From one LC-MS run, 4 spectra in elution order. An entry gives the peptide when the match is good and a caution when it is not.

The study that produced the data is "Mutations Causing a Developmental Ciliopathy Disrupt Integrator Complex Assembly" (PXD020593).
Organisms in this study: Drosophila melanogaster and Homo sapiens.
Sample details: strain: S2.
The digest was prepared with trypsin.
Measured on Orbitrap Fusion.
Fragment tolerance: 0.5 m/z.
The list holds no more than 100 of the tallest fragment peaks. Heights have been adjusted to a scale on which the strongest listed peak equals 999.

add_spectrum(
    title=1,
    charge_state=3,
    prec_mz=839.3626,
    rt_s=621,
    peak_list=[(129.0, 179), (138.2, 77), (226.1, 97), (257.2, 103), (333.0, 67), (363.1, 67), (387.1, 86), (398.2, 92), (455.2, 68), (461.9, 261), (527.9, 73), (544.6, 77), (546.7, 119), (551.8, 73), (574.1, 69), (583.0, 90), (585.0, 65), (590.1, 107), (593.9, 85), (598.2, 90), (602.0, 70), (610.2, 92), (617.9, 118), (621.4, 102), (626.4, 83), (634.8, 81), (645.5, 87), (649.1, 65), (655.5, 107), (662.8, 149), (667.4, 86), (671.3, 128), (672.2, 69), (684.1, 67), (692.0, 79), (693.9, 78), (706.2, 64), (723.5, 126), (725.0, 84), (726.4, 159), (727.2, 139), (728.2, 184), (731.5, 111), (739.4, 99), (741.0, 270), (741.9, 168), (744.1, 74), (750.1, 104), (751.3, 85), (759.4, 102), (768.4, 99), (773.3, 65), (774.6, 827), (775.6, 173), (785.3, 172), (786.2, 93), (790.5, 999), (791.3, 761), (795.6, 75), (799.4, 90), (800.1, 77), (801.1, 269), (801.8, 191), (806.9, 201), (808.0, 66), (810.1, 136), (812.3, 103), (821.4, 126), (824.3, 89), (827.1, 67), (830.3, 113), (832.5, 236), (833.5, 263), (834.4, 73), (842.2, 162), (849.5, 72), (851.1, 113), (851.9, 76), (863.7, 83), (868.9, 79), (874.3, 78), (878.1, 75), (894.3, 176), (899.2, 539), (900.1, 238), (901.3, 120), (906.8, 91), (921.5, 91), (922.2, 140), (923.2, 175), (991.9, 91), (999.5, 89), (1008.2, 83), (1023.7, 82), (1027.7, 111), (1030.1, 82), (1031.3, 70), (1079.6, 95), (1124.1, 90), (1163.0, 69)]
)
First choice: SGPRPGGGAGGAMN[Deamidated]STNM[Oxidation]GGGGGGGGGGGPR
Probability: 0.20
Not ruled out: SGPRPGGGAGGAMNSTN[Deamidated]M[Oxidation]GGGGGGGGGGGPR (prob. 0.05)
The fragments leave the site open.
Matched peaks (best match): y_9 (671.3), y_10 (728.2), y_11 (785.3), y_12 (842.2), y_13 (899.2), y_29^3 (791.3), b_12 (922.2), b_22^2 (923.2), b_8-NH3 (649.1), b_18-H2O^2 (800.1), a_12 (894.3), y_9 isotope (672.2), y_11 isotope (786.2), y_13 isotope (900.1)

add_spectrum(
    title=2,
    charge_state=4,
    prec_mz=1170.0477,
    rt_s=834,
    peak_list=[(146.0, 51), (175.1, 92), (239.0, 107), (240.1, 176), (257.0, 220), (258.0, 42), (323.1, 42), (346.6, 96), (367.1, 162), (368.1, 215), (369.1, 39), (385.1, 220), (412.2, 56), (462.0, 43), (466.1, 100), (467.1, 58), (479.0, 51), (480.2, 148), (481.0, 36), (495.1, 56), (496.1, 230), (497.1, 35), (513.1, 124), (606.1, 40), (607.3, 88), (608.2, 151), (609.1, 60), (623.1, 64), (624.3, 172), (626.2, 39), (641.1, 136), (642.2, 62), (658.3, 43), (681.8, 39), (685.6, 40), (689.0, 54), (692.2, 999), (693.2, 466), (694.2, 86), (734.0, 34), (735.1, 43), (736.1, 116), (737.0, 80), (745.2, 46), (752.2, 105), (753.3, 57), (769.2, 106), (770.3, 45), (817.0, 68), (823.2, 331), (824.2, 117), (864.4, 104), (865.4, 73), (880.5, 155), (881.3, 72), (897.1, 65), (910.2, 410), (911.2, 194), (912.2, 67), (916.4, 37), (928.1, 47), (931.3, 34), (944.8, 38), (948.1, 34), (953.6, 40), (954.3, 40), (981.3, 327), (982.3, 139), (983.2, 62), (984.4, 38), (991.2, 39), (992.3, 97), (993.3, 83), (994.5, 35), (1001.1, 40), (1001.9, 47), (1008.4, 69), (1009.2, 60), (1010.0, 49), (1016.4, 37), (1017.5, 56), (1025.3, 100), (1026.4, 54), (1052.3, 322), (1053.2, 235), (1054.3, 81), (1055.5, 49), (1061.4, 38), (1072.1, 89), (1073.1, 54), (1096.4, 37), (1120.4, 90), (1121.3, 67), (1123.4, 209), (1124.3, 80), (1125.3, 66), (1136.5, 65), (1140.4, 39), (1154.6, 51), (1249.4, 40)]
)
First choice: HTQIQQQQQQQQQQQQQQQQQQQQQQQQAAASMPEYQR picked at isotope +1
Probability: 0.40
Matched peaks: y_3 (466.1), y_5 (692.2), y_5^2 (346.6), y_6 (823.2), y_7 (910.2), y_8 (981.3), y_9 (1052.3), y_10 (1123.4), y_11^2 (626.2), b_2 (239.0), b_3 (367.1), b_4 (480.2), b_5 (608.2), b_6 (736.1), b_7 (864.4), b_8 (992.3), b_9 (1120.4), b_15^2 (944.8), y_1 or b_3-H2O^2 (175.1), b_5 isotope (609.1), y_5 isotope (693.2), y_6 isotope (824.2), b_7 isotope (865.4), y_7 isotope (911.2), y_8 isotope (982.3), y_9 isotope (1053.2), b_9 isotope (1121.3), y_10 isotope (1124.3)

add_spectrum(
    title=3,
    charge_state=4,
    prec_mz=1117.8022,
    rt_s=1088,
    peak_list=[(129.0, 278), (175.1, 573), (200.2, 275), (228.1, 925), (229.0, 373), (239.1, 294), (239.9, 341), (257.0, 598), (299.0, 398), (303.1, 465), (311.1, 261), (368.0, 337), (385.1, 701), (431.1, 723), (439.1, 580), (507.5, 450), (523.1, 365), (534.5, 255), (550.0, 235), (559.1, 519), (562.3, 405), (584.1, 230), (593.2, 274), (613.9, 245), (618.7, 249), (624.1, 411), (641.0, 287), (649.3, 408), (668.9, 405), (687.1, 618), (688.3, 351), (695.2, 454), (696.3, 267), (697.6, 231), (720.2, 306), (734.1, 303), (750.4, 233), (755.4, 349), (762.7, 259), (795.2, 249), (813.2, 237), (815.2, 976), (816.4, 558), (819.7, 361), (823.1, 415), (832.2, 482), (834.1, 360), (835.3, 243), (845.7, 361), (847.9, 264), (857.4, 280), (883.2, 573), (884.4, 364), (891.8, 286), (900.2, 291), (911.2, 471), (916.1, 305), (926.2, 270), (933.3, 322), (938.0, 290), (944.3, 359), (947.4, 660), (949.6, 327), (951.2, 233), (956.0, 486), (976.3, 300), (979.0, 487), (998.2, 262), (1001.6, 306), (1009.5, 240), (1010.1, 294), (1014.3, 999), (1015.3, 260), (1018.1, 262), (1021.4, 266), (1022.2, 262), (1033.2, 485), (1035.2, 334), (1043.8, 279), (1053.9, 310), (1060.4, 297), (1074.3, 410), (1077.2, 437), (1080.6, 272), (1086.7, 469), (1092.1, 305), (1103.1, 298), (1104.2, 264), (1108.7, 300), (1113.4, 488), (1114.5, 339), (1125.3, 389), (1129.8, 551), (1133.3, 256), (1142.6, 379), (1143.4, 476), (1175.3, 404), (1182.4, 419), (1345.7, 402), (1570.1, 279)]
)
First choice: INAPPPNQTVTSLQQQQQQQAQQQQQQQQQAQQQQQQR picked at isotope +1
Probability: 0.80
Matched peaks: y_1 (175.1), y_2 (303.1), y_3 (431.1), y_4 (559.1), y_5 (687.1), y_6 (815.2), y_8 (1014.3), y_14^2 (891.8), b_2 (228.1), b_3 (299.0), b_8 (832.2), b_9 (933.3), b_11 (1133.3), y_5 isotope (688.3), y_6 isotope (816.4), y_8 isotope (1015.3)

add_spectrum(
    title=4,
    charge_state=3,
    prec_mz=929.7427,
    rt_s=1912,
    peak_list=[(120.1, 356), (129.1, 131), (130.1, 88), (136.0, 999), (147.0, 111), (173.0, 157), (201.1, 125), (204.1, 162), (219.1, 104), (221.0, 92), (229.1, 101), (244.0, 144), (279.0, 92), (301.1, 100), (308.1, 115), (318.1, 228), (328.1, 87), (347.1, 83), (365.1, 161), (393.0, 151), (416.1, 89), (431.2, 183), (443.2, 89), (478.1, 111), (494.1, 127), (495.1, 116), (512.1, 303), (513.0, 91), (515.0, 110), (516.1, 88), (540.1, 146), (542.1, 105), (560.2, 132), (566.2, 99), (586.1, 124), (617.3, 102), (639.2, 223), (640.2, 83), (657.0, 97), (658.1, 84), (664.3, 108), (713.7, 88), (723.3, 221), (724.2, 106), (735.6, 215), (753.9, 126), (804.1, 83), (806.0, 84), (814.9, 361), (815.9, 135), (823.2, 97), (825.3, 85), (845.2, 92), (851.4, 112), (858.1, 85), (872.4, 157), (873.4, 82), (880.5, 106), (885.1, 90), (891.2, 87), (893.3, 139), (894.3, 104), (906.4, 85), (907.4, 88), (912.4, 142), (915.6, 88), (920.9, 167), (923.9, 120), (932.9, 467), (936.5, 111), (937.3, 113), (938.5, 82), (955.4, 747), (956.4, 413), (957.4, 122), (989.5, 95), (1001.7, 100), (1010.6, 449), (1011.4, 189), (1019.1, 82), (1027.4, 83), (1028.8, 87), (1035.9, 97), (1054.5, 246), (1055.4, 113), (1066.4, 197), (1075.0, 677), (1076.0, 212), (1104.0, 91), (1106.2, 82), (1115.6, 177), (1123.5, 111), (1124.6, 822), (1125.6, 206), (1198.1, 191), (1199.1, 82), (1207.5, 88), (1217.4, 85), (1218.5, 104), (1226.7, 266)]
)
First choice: N[Deamidated]GYGFVEFEDYRDADDAVYELNGK
Probability: 0.98
Molecular formula: C124H171N29O45 | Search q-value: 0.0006 | From protein: Serine-arginine protein 55 (B52, P26686) | Organism: Drosophila melanogaster | Residues whose order the peaks leave open: N1-G2, Y3-G4, E9-D10, Y11-A14, D15-V18
Matched peaks: y_1 (147.0), y_2 (204.1), y_3 (318.1), y_4 (431.2), y_5 (560.2), y_6 (723.3), y_10 (1123.5), y_14^2 (814.9), y_16^2 (937.3), y_17^2 (1010.6), y_18^2 (1075.0), y_19^2 (1124.6), y_20^2 (1198.1), b_2 (173.0), b_4 (393.0), b_5 (540.1), b_6 (639.2), y_1-H2O (129.1), y_3-NH3 (301.1), b_9-NH3 (1027.4), a_3 (308.1), a_4 (365.1), y_15^2 or y_22^3 (872.4), y_21^2 or b_21-H2O^2 (1226.7), imm. F (120.1), imm. Y (136.0), b_6 isotope (640.2), y_6 isotope (724.2)